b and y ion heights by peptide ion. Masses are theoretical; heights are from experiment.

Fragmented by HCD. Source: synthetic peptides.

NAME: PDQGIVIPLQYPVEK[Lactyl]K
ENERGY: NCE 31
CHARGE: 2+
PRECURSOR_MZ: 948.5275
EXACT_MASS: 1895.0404
147.113 <5> (y1)
213.087 <19> (b2)
341.146 <40> (b3)
347.229 <14> (y2)
398.167 <42> (b4)
476.271 <13> (y3)
511.251 <62> (b5)
587.329 <5> (y9^2)
610.320 <55> (b6)
643.871 <1> (y10^2)
672.393 <62> (y5)
693.406 <1> (y11^2)
723.404 <20> (b7)
778.458 <1> (y13^2)
820.456 <3> (b8)
835.456 <28> (y6)
933.540 <3> (b9)
963.515 <4> (y7)
1061.599 <2> (b10)
1076.599 <3> (y8)
1173.651 <100> (y9)
1224.662 <1> (b11)
1286.735 <25> (y10)
1385.804 <20> (y11)
1498.888 <1> (y12)
1549.826 <1> (b14)
1555.909 <4> (y13)

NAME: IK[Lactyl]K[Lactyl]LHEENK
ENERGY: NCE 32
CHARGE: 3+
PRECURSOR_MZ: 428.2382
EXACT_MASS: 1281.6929
147.113 <36> (y1)
257.665 <2> (b3^2)
261.156 <26> (y2)
314.207 <32> (b2)
328.654 <10> (y5^2)
382.737 <3> (b5^2)
385.196 <13> (y6^2)
390.198 <4> (y3)
447.258 <4> (b6^2)
485.254 <52> (y7^2)
511.779 <9> (b7^2)
514.324 <15> (b3)
519.241 <14> (y4)
568.801 <2> (b8^2)
585.312 <100> (y8^2)
656.300 <23> (y5)
764.466 <1> (b5)
769.384 <15> (y6)
969.500 <5> (y7)

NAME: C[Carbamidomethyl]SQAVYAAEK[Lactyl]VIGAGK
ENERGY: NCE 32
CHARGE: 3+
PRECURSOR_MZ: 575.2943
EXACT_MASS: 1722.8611
147.113 <76> (y1)
204.134 <45> (y2)
272.676 <5> (y6^2)
275.171 <43> (y3)
332.193 <100> (y4)
376.129 <8> (b3)
437.256 <36> (y8^2)
445.277 <83> (y5)
472.774 <5> (y9^2)
544.345 <83> (y6)
674.877 <4> (y13^2)
744.461 <31> (y7)
851.372 <2> (b8)
873.504 <49> (y8)
944.541 <38> (y9)
1015.578 <4> (y10)
1178.642 <3> (y11)

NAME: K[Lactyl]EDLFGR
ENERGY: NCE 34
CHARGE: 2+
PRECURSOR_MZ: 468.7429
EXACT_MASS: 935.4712
175.119 <100> (y1)
232.140 <16> (y2)
330.166 <9> (b2)
379.209 <20> (y3)
445.193 <13> (b3)
492.293 <39> (y4)
607.320 <66> (y5)
736.362 <48> (y6)

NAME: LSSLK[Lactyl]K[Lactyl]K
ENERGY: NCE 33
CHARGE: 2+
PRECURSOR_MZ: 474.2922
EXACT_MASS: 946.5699
147.113 <23> (y1)
201.123 <47> (b2)
288.155 <19> (b3)
347.229 <41> (y2)
401.239 <11> (b4)
547.345 <100> (y3)
747.461 <51> (y5)
834.493 <75> (y6)

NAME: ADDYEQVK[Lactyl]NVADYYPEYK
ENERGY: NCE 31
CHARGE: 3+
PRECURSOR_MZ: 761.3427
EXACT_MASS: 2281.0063
147.113 <24> (y1)
187.071 <33> (b2)
268.639 <2> (y4^2)
302.098 <39> (b3)
310.176 <19> (y2)
439.219 <8> (y3)
465.162 <8> (b4)
511.227 <7> (b8^2)
536.271 <100> (y4)
594.204 <12> (b5)
617.783 <2> (b10^2)
631.290 <7> (y10^2)
653.302 <1> (b11^2)
699.335 <24> (y5)
722.263 <12> (b6)
731.348 <7> (y11^2)
821.331 <19> (b7)
862.398 <17> (y6)
977.425 <29> (y7)
1021.447 <7> (b8)
1048.462 <51> (y8)
1048.478 <51> (y16^2)
1068.458 <3> (b17^2)
1135.490 <8> (b9)
1147.531 <2> (y9)
1234.559 <3> (b10)
1261.573 <8> (y10)
1461.690 <5> (y11)

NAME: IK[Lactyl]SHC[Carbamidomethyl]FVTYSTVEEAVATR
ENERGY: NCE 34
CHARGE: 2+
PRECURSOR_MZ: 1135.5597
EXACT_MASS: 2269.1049
175.119 <41> (y1)
276.167 <7> (y2)
314.207 <26> (b2)
347.204 <11> (y3)
401.239 <26> (b3)
446.272 <8> (y4)
517.309 <22> (y5)
538.298 <28> (b4)
646.352 <15> (y6)
775.394 <15> (y7)
874.463 <12> (y8)
975.511 <19> (y9)
1062.543 <53> (y10)
1225.606 <37> (y11)
1326.654 <100> (y12)
1425.722 <50> (y13)
1572.790 <64> (y14)